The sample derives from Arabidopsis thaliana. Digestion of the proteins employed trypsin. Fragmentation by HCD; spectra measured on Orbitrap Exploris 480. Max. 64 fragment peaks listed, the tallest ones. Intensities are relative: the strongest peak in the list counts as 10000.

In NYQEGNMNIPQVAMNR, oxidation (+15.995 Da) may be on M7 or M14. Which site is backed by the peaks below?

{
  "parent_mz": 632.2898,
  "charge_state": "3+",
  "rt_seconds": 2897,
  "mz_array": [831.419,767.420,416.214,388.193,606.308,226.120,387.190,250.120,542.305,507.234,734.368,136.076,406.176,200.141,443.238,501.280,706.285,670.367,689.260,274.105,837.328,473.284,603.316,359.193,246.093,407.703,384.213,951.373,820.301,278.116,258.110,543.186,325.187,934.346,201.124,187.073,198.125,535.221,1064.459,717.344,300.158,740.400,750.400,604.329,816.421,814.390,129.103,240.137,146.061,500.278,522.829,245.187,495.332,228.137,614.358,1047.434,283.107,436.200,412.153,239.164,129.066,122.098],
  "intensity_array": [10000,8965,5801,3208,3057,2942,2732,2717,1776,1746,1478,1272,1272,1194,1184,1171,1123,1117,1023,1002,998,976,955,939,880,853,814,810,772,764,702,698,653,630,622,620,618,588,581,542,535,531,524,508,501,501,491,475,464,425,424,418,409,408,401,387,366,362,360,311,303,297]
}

The modified site is M14, giving NYQEGNMNIPQVAM(ox)NR. The assignment to M14 agrees with y7++ at 416.214, y5+ at 606.308 and y7+ at 831.419, while the assignment to M7 does not.

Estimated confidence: confident, 99%
Peak annotations: imm. Y at 136.076, int EG at 187.073, int PQ-CO at 198.125, int NI-CO at 200.141, int PQ at 226.120, int NI at 228.137, int NM at 246.093, a2+ at 250.120, int QE at 258.110, b2+ at 278.116, int NIP at 325.187, y7-CH4SO++ at 384.213, b3+ at 406.176, y7-NH3++ at 407.703, y7++ at 416.214, y3+ at 436.200, y4-CH4SO+ at 443.238, y4+ at 507.234, b4+ at 535.221, y5+ at 606.308, y6-CH4SO+ at 670.367, b6-NH3+ at 689.260, b6+ at 706.285, y6-NH3+ at 717.344, y6+ at 734.368, y7-CH4SO+ at 767.420, y7-NH3+ at 814.390, b7-NH3+ at 820.301, y7+ at 831.419, b7+ at 837.328, b8-NH3+ at 934.346, b8+ at 951.373, b9-NH3+ at 1047.434, b9+ at 1064.459